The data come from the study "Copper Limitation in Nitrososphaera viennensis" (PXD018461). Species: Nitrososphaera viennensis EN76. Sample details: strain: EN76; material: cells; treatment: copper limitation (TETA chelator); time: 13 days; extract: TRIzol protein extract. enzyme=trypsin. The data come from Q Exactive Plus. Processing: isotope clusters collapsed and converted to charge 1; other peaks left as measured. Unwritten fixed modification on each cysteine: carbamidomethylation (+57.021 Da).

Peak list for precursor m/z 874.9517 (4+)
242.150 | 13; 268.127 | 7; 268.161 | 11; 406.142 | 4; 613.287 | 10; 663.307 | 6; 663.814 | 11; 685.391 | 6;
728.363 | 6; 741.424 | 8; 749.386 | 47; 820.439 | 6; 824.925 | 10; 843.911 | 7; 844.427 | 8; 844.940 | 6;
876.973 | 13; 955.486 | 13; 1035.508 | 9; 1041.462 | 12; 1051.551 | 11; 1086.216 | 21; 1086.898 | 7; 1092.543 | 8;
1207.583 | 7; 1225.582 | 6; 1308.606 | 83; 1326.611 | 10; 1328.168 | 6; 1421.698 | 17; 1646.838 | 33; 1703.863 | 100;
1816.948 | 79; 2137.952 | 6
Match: AGIPTSLAMHDMGLATIIGPVDKDASGKPLSASM(ox)K
Confidence: highly likely
Modifications: oxidation on M34 | Molecular formula: C150H254N40O49S3 | Precursor mass error: +0.0 ppm | Share of listed intensity explained: 53% | Source protein: Transcription initiation factor IIB (tfb1, A0A060HC45) | Species: Nitrososphaera viennensis | Stretches of unproven order: A1-I3, P4-M9, H10-M12, G13-L14, A15-I17, P20-K23, D24-K28, P29-K35
Interpreted peaks: [(242.150, "b3"), (613.287, "b12²⁺"), (685.391, "y7-CH4SO"), (749.386, "y7"), (843.911, "y17-NH3²⁺"), (1051.551, "y21²⁺"), (1207.583, "y12"), (1225.582, "b12"), (1328.168, "y26²⁺"), (1646.838, "y16"), (1703.863, "y17"), (1816.948, "y18")]